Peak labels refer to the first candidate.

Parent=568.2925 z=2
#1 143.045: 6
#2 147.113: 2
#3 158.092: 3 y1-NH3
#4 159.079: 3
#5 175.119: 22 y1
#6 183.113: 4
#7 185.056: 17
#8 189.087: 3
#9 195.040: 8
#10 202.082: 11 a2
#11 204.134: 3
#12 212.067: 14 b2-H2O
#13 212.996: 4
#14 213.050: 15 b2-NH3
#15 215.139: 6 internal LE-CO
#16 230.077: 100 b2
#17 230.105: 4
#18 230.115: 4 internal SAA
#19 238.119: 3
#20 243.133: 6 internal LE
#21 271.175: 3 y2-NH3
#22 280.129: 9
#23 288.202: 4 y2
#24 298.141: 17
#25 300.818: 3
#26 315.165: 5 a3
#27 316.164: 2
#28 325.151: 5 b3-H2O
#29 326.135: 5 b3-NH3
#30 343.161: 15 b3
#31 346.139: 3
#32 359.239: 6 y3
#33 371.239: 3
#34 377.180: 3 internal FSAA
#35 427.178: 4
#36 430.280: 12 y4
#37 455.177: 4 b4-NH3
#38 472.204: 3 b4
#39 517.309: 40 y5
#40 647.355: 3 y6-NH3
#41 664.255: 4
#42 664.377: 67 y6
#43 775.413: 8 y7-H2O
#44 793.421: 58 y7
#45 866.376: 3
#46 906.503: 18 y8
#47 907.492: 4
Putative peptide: DNLEFSAALR
Certainty: 99%
Close rivals: none
PTMs: none
Elemental formula: C49H78N14O17
Mass error: +3.1 ppm
Matched intensity: 80%
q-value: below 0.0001
Observed mass: 1134.570 Da
Order not fixed by the main ion series: D1-N2

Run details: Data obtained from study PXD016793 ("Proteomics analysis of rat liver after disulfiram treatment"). Organism(s): Rattus norvegicus. Sample conditions: strain: Sprague-Dawley; material: liver; treatment: none (standard diet alone); dose: 0 mg/kg body weight; medium: standard diet; time: 12 weeks. Protease for the digest: trypsin. The spectra come from Q Exactive, and fragmentation was by HCD.